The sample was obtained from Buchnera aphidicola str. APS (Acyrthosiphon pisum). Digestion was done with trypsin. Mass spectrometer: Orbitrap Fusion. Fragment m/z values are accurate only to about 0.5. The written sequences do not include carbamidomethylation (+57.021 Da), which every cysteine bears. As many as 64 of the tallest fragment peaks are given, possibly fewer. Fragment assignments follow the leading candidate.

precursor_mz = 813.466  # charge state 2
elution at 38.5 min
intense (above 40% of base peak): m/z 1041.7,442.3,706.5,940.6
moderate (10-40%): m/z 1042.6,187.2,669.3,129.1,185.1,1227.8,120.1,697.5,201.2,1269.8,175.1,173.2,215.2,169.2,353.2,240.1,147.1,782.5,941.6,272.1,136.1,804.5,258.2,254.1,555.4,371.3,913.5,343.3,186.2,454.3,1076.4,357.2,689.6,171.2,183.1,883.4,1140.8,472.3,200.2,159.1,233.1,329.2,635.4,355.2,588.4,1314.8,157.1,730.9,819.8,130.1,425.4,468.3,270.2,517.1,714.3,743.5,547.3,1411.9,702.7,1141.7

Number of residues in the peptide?
Residues: 16.

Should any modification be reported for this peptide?
No modifications to list.

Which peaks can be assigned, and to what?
{"y1 +R": 175.1, "y4 +PIG": 442.3, "y5 +I": 555.4, "y6 +N": 669.3, "y7 +L": 782.5, "y8 +T": 883.4, "y9 +G": 940.6, "y10 +T": 1041.7, "y11 +V": 1140.8, "y12 +S": 1227.8, "y13 +S": 1314.8, "y14 +P": 1411.9, "y14²⁺": 706.5, "b2 +LT": 215.2, "b8": 743.5, "y1-H2O": 157.1, "b5-H2O": 468.3, "a2": 187.2, "a4": 371.3, "prec-H2O²⁺": 804.5, "y9+i": 941.6, "y10+i": 1042.6, "y11+i": 1141.7}

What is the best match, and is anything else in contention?
1. LTPSSVTGTLNIPIGR, 99%

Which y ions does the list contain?
y1, y4, y5, y6, y7, y8, y9, y10, y11, y12, y13 and y14.